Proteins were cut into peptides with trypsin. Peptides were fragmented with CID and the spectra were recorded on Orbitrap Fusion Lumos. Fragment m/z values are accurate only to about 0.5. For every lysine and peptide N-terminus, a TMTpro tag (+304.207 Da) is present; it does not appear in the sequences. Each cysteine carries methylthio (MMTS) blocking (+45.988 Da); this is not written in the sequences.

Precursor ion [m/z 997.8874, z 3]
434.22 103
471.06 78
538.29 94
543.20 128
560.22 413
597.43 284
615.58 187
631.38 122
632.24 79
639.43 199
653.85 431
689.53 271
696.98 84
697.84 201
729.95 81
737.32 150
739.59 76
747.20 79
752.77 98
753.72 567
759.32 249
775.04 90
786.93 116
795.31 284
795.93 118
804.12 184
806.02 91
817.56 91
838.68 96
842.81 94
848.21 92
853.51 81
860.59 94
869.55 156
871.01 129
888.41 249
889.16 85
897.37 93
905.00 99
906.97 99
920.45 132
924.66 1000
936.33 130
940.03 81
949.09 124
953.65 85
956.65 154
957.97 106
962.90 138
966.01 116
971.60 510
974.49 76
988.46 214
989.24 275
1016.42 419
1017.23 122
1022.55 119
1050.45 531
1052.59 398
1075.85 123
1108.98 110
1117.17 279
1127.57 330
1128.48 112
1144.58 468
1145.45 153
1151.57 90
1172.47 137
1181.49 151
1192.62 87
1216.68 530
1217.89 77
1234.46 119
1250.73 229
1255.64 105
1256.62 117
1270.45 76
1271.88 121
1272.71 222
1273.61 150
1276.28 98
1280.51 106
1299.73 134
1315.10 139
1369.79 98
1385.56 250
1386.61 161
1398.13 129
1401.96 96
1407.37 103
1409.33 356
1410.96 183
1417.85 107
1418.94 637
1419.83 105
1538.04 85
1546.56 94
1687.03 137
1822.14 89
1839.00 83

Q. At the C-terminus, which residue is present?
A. Arginine (R)

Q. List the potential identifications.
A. EKQAQLAQTLQQQEQASQGLR
Conf.: 0.99

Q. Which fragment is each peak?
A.
- 434.22: b1+
- 543.20: y5-NH3+
- 560.22: y5+
- 597.43: b5++
- 631.38: y6+
- 653.85: b6++
- 689.53: b7++
- 753.72: b8++
- 759.32: y7+
- 804.12: b9++
- 860.59: b10++
- 888.41: y8+
- 924.66: b11++
- 988.46: b12++
- 1016.42: y9+
- 1017.23: y9+ isotope
- 1052.59: b13++
- 1117.17: b14++
- 1144.58: y10+
- 1145.45: y10+ isotope
- 1216.68: b16++
- 1270.45: y20-H2O++
- 1315.10: b18-H2O++
- 1385.56: y12+
- 1386.61: y12+ isotope
- 1409.33: b20++

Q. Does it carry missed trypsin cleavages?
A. Missed cleavages: 1; C-terminal to K2.